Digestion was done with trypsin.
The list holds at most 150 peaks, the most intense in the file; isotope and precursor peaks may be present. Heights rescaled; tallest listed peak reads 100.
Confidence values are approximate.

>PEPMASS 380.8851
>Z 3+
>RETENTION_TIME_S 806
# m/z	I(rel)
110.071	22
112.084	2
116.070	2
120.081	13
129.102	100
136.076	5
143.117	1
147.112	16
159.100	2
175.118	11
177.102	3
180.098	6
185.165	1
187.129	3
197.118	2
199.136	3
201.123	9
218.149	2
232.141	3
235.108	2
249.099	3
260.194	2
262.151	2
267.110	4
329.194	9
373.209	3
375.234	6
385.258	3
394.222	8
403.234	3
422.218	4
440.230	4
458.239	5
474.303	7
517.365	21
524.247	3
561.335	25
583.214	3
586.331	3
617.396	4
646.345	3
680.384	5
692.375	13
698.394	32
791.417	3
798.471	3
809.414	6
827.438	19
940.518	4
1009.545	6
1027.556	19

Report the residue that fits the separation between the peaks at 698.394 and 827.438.
It works out to 129.044, which fits glutamate (E) (residue mass 129.043).

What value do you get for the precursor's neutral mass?
The m/z less the proton mass (1.00728), all multiplied by 3, is 1139.633 Da.

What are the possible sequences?
1. ISLEHSVISR, probability 99%

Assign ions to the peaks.
y6 698.394, y5 561.335, Imm-H 110.071, y7 827.438, y9 1027.556, y1 175.118, b2 201.123, y4 474.303, y9-H2O 1009.545, y3 375.234, y6-H2O 680.384, y8 940.518, y2 262.151

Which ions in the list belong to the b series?
b2.

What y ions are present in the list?
y1, y2, y3, y4, y5, y6, y7, y8 and y9.